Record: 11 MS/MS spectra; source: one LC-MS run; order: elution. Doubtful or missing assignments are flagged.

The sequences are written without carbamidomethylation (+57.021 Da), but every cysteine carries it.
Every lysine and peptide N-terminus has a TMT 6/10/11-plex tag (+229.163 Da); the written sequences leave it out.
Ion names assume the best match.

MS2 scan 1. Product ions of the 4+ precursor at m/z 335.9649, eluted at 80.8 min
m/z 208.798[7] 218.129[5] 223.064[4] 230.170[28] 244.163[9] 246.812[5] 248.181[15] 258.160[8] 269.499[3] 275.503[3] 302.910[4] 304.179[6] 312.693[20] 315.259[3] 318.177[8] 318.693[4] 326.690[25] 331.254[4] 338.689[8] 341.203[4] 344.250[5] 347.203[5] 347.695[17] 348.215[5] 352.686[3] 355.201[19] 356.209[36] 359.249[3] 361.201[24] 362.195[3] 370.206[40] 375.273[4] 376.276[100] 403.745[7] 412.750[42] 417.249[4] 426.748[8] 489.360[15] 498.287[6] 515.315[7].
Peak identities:
376.28	y(1)
489.36	y(2)
515.32	b(2)
258.16	b(2)^2
326.69	b(3)^2
218.13	b(3)^3
370.21	b(4)^2
426.75	b(5)^2
359.25	y(1)-17
498.29	b(2)-17
318.18	b(3)-17^2
361.20	b(4)-18^2
230.17	whole tag
Leading candidate: REHSLIK 0.98
Error: -2.7 ppm
Explained intensity: 53%
Cleavages seen: 5 of 6
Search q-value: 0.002

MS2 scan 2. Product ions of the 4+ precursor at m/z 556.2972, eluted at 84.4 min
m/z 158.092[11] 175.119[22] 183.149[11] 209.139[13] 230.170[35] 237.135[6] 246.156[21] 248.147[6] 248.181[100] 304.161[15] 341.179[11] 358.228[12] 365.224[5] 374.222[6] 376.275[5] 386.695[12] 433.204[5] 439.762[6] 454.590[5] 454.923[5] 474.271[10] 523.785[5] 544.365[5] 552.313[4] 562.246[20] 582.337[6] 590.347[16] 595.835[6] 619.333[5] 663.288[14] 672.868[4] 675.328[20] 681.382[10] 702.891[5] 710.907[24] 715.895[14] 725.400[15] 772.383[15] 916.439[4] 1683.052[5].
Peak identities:
175.12	y(1)
304.16	y(2)
433.20	y(3)
562.25	y(4)
675.33	y(5)
772.38	y(6)
386.70	y(6)^2
916.44	y(8)
374.22	b(8)^3
681.38	b(11)^2
454.59	b(11)^3
158.09	y(1)-17
439.76	b(6)-17^2
552.31	b(8)-17^2
595.84	b(9)-17^2
672.87	b(11)-17^2
715.90	b(12)-18^2
230.17	whole tag
454.92	b(11)^3+i
Leading candidate: RQARPGPQSPGSPLEEER at M+2 0.95
Explained intensity: 42%
Cleavages seen: 9 of 17
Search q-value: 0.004

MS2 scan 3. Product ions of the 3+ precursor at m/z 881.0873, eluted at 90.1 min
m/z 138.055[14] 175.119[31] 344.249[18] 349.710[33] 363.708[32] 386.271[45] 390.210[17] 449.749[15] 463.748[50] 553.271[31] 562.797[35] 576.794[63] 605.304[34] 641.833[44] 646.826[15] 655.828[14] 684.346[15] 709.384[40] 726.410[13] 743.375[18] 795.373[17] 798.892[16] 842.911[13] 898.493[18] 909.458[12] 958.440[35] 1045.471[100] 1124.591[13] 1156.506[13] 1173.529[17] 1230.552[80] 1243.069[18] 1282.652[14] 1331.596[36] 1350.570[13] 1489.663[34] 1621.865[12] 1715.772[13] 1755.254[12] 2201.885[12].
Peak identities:
175.12	y(1)
390.21	y(3)
553.27	y(4)
795.37	y(6)
958.44	y(7)
1045.47	y(8)
1173.53	y(9)
1230.55	y(10)
1331.60	y(11)
1489.66	y(13)
1715.77	y(15)
386.27	b(1)
726.41	b(5)
363.71	b(5)^2
463.75	b(7)^2
576.79	b(9)^2
605.30	b(10)^2
655.83	b(11)^2
798.89	b(14)^2
1156.51	y(9)-17
709.38	b(5)-17
909.46	b(7)-17
646.83	b(11)-18^2
Leading candidate: RPGGEP[Oxidation]SPEGTTGQSYNQYSQR 0.75

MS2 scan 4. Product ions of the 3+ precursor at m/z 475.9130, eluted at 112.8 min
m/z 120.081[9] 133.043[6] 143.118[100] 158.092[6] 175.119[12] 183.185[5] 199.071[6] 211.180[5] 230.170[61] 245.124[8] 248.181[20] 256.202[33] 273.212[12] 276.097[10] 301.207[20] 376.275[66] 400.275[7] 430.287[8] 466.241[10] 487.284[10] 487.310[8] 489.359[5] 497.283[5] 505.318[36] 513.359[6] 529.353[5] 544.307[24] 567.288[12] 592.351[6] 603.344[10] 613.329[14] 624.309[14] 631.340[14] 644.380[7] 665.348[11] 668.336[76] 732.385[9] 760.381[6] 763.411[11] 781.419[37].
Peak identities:
376.28	y(1)
505.32	y(2)
665.35	y(3)
301.21	b(1)
487.28	b(2)
544.31	b(3)
631.34	b(4)
760.38	b(5)
487.31	y(2)-18
613.33	b(4)-18
273.21	a(1)
603.34	a(4)
732.39	a(5)
133.04	imm(C(cam))
230.17	whole tag
Leading candidate: AWGSECEK at M+1 0.99
Explained intensity: 42%
Cleavages seen: 7 of 7
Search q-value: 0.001

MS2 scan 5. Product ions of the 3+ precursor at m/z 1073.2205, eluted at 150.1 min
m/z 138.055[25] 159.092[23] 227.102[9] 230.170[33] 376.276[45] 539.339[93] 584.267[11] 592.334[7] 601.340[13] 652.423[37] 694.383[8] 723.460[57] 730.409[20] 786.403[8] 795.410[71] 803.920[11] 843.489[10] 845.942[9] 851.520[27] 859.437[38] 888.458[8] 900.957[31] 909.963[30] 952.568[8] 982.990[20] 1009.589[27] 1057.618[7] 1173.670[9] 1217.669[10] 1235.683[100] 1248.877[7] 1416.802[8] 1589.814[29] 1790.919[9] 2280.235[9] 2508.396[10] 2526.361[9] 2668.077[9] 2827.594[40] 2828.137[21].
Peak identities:
376.28	y(1)
539.34	y(2)
652.42	y(3)
723.46	y(4)
851.52	y(5)
952.57	y(6)
1009.59	y(7)
1235.68	y(9)
730.41	b(4)
843.49	b(5)
1057.62	b(7)
601.34	b(9)^2
694.38	b(10)^2
1589.81	b(12)
795.41	b(12)^2
859.44	b(13)^2
909.96	b(14)^2
1217.67	y(9)-18
592.33	b(9)-18^2
786.40	b(12)-18^2
900.96	b(14)-18^2
982.99	b(15)-17^2
227.10	internal PE
584.27	internal PEGTQA
159.09	imm(W)
230.17	whole tag
Leading candidate: RNTEILTGSWSDQTYPEGTQAIYK at M+1 0.99
Explained intensity: 81%
Cleavages seen: 16 of 23
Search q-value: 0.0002

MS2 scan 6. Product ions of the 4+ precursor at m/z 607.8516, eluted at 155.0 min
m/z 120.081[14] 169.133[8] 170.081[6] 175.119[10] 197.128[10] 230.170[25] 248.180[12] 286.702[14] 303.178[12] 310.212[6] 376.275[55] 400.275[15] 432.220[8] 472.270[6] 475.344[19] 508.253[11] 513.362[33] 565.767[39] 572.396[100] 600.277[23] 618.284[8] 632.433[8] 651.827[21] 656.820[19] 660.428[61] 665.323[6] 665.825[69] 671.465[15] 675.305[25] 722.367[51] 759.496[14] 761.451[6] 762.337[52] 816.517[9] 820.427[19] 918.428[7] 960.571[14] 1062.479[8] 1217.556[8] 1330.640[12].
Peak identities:
376.28	y(1)
475.34	y(2)
572.40	y(3)
286.70	y(3)^2
671.47	y(4)
508.25	b(7)^2
565.77	b(8)^2
1217.56	b(9)
1330.64	b(10)
665.83	b(10)^2
722.37	b(11)^2
600.28	b(9)-18^2
656.82	b(10)-18^2
820.43	b(13)-18^2
169.13	internal VP-28
197.13	internal VP
230.17	whole tag
Leading candidate: RAEQEGDDSLLITVVPVK at M+1 0.99
Explained intensity: 58%
Cleavages seen: 9 of 17
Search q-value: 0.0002

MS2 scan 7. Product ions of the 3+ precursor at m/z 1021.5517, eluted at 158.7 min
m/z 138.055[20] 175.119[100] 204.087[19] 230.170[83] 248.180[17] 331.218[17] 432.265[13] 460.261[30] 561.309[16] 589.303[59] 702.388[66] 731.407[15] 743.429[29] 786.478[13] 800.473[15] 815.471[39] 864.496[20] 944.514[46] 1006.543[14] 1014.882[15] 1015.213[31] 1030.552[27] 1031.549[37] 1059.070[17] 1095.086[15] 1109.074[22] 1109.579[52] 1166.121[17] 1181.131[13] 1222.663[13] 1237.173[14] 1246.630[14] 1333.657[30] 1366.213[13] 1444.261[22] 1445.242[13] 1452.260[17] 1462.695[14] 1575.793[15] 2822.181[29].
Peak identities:
175.12	y(1)
731.41	y(6)
1030.55	y(9)
1246.63	y(11)
1333.66	y(12)
1462.70	y(13)
1575.79	y(14)
1059.07	y(17)^2
331.22	b(1)
460.26	b(2)
589.30	b(3)
702.39	b(4)
815.47	b(5)
944.51	b(6)
1031.55	b(7)
743.43	b(9)^2
864.50	b(11)^2
1109.07	b(16)^2
1006.54	y(16)-18^2
432.27	a(2)
561.31	a(3)
1014.88	precursor-18^3
1015.21	precursor-17^3
230.17	whole tag
1109.58	b(16)^2+i
Leading candidate: TEELIESPKLESSEGEIIQTVDR at M+2 0.99
Explained intensity: 77%
Cleavages seen: 15 of 22
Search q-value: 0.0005

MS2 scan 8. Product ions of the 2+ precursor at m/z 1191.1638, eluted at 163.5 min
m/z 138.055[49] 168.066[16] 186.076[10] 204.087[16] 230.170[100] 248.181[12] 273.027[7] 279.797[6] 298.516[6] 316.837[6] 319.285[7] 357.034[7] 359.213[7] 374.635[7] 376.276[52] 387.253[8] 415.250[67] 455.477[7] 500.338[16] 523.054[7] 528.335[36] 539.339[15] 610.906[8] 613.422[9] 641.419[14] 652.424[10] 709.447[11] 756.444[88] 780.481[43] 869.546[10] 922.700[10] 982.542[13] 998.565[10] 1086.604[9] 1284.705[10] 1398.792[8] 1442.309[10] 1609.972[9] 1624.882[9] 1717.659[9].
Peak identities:
376.28	y(1)
539.34	y(2)
652.42	y(3)
709.45	y(4)
780.48	y(5)
982.54	y(7)
415.25	b(2)
528.34	b(3)
641.42	b(4)
756.44	b(5)
998.57	b(7)
1284.71	b(10)
387.25	a(2)
500.34	a(3)
613.42	a(4)
230.17	whole tag
Leading candidate: GQIIDIESAQISDAGIYK at M+2 0.99
Explained intensity: 66%
Cleavages seen: 12 of 17
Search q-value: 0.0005

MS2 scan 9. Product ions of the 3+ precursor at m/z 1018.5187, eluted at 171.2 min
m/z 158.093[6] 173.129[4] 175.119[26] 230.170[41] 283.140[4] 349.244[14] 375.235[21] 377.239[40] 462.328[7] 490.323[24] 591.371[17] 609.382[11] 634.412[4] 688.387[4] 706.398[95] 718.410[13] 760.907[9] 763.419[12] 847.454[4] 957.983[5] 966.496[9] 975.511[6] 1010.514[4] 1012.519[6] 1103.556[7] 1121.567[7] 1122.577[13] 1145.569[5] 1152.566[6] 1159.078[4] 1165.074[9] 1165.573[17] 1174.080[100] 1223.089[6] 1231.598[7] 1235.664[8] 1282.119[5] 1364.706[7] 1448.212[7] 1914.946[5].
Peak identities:
175.12	y(1)
375.24	y(3)
718.41	y(6)
847.45	y(7)
975.51	y(8)
1122.58	y(9)
1235.66	y(10)
1364.71	y(11)
760.91	y(12)^2
966.50	y(16)^2
1145.57	y(20)^2
1174.08	y(21)^2
1231.60	y(22)^2
1282.12	y(23)^2
377.24	b(1)
490.32	b(2)
591.37	b(3)
706.40	b(4)
763.42	b(5)
1121.57	b(9)
1103.56	b(18)^2
158.09	y(1)-17
1914.95	y(16)-17
957.98	y(16)-17^2
1165.07	y(21)-18^2
1165.57	y(21)-17^2
1223.09	y(22)-17^2
688.39	b(4)-18
1159.08	b(19)-18^2
349.24	a(1)
462.33	a(2)
1012.52	precursor-17^3
283.14	internal PGQ
230.17	whole tag
Leading candidate: FLTN[Deamidated]GPSSSPGQERELFQETLESLR at M+1 0.90
Explained intensity: 94%
Cleavages seen: 15 of 24

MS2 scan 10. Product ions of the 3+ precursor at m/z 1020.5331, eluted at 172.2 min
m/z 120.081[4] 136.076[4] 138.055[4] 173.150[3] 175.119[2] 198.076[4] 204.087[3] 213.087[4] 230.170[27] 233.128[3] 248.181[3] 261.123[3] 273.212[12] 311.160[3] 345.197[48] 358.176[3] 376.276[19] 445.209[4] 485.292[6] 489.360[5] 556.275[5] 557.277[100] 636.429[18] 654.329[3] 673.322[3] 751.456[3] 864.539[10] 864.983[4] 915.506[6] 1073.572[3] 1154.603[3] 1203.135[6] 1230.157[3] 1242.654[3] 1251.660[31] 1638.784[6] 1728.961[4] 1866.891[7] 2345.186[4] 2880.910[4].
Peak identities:
376.28	y(1)
489.36	y(2)
636.43	y(3)
751.46	y(4)
864.54	y(5)
1728.96	y(12)
864.98	y(12)^2
915.51	y(13)^2
1154.60	y(17)^2
1203.14	y(18)^2
1251.66	y(19)^2
345.20	b(1)
557.28	b(3)
654.33	b(4)
1242.65	y(19)-18^2
213.09	internal PD
233.13	internal PY-28
261.12	internal PY
358.18	internal PPY
445.21	internal PPYS
673.32	internal PPYSVE
120.08	imm(F)
136.08	imm(Y)
230.17	whole tag
Leading candidate: DPDPPYSVETPYGYRLDLDFLK at M+1 0.99
Explained intensity: 82%
Cleavages seen: 11 of 21
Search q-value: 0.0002

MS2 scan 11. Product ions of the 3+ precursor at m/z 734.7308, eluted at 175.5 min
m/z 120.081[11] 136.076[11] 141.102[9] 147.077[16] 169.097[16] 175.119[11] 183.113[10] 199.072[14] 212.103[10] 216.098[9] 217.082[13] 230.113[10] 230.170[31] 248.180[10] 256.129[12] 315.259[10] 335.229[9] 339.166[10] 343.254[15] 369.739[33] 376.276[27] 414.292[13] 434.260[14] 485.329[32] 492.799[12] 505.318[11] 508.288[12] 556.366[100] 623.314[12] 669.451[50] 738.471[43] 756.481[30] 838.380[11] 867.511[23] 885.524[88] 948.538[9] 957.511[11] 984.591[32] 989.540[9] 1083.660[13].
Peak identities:
147.08	y(2)
343.25	b(1)
414.29	b(2)
485.33	b(3)
556.37	b(4)
669.45	b(5)
756.48	b(6)
885.52	b(7)
984.59	b(8)
1083.66	b(9)
738.47	b(6)-18
867.51	b(7)-18
315.26	a(1)
141.10	internal PA-28
169.10	internal PA
199.07	internal SE-18
212.10	internal QT-18
216.10	internal SQ
217.08	internal SE
230.11	internal QT
256.13	internal PAS
230.17	whole tag
Leading candidate: LAAAISEVVSQTPASTTQAGA 0.99
Error: -1.7 ppm
Explained intensity: 72%
Cleavages seen: 10 of 20
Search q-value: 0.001
Peptide ends: one end was not made by the enzyme

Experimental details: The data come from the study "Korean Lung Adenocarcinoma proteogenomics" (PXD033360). The sample comes from Homo sapiens. Sample conditions: material: lung tissue; clinical group: never-smoker lung adenocarcinoma without EGFR or ALK alteration; extract: tryptic peptides, high-pH reversed-phase fraction, global proteome; fraction: 14. Peptides were produced with trypsin as the protease. Precursors were fragmented using HCD; instrument: Q Exactive.